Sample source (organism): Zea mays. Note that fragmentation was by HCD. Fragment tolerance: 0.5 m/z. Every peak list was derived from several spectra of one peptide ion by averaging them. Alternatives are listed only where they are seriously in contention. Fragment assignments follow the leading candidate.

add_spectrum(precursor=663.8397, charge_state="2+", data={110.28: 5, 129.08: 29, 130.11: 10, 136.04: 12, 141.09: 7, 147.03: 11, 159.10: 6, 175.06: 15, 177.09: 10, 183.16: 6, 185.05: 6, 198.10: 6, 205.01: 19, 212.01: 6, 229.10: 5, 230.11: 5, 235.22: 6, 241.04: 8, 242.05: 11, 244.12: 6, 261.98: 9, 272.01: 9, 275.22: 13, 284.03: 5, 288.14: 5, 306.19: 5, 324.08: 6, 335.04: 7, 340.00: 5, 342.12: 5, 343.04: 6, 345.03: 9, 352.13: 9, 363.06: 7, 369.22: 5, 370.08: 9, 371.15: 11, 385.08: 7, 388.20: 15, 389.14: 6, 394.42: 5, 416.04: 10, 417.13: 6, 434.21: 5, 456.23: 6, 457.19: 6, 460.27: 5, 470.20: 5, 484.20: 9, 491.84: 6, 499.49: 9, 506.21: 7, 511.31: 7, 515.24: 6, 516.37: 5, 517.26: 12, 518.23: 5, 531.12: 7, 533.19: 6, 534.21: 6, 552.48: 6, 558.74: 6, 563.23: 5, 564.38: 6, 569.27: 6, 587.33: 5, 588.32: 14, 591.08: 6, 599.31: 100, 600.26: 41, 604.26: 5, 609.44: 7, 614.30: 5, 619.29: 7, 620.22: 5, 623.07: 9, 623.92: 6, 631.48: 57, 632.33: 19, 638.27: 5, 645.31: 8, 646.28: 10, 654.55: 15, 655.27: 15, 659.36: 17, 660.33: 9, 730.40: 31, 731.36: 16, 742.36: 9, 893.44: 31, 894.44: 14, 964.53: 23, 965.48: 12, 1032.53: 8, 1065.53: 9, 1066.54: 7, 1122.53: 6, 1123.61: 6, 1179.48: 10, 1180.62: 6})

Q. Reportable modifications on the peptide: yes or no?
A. Yes. On the peptide: oxidation on M1.

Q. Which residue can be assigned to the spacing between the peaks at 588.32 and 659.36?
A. The two peaks differ by 71.04; this matches alanine (A), residue mass 71.04.

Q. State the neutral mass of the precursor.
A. It comes to 1325.665 Da, via (m/z − 1.00728) × 2.

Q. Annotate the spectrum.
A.
y1 147.03
y2 275.22
y3 388.20
y4 517.26
y5 588.32
y6 659.36
y7 730.40
y8 893.44
y9 964.53
y10 1065.53
y11 1122.53
y12 1179.48
b2 205.01
b3 261.98
b4 363.06
b5 434.21
y1-H2O 129.08
y3-NH3 371.15
b3-H2O 244.12
b4-H2O 345.03
b5-H2O 416.04
a2 177.09
a4 335.04
imm(Y) 136.04
y4 M+1 518.23
y6 M+1 660.33
y7 M+1 731.36
y8 M+1 894.44
y9 M+1 965.48
y10 M+1 1066.54

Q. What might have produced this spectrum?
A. M[+15.9949]GGTAYAAAELKK
ID confidence: 99%
Not ruled out: none